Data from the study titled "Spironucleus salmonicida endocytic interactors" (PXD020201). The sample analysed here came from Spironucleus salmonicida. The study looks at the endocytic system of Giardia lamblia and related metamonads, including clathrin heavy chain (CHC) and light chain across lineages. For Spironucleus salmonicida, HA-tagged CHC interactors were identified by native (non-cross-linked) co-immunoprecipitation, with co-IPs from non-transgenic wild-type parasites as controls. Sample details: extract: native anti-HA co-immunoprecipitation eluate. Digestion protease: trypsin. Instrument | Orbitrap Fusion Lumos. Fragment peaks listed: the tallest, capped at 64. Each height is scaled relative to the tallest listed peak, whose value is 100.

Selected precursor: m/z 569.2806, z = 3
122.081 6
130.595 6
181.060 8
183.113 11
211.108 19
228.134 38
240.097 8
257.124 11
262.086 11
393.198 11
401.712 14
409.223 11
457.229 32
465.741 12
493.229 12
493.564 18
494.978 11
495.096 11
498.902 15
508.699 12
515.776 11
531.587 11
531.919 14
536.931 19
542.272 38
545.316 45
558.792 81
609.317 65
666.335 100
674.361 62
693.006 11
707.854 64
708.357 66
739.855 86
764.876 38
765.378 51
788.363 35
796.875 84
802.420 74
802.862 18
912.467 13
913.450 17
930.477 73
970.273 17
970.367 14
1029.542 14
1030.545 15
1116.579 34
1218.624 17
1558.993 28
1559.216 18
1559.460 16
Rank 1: LNM(ox)NTSVQQEQNRK (confidence 99%)
PTMs: oxidation on M3; Calculated monoisotopic mass: 1704.8213 Da; Precursor mass error: -0.8 ppm; Intensity explained: 78%; Cleavages seen: 10 of 13; Source protein: Dynein regulatory complex protein 10 (SS50377_10201, V6LYV3); Residues: 182-195; Taxon: Spironucleus salmonicida; Measured neutral mass: 1704.820 Da
Explained peaks:
122.081 6 unknown
130.595 6 unknown
181.060 8 unknown
183.113 11 unknown
211.108 19 b2-17
228.134 38 b2
240.097 8 unknown
257.124 11 int. QQ
262.086 11 int. NM(ox)
393.198 11 y6-17^2
401.712 14 y6^2
409.223 11 unknown
457.229 32 y7-17^2
465.741 12 y7^2
493.229 12 unknown
493.564 18 unknown
494.978 11 unknown
495.096 11 unknown
498.902 15 unknown
508.699 12 unknown
515.776 11 unknown
531.587 11 y13^3
531.919 14 y13^3 M+1
536.931 19 unknown
542.272 38 unknown
545.316 45 y4
558.792 81 y9^2
609.317 65 y10^2
666.335 100 y11^2
674.361 62 y5
693.006 11 unknown
707.854 64 y12-64^2
708.357 66 y12-64^2 M+1
739.855 86 y12^2
764.876 38 y13-64^2
765.378 51 y13-64^2 M+1
788.363 35 y13-17^2
796.875 84 y13^2
802.420 74 y6
802.862 18 unknown
912.467 13 y7-18
913.450 17 y7-17
930.477 73 y7
970.273 17 unknown
970.367 14 unknown
1029.542 14 y8
1030.545 15 y8 M+1
1116.579 34 y9
1218.624 17 unknown
1558.993 28 unknown
1559.216 18 unknown
1559.460 16 unknown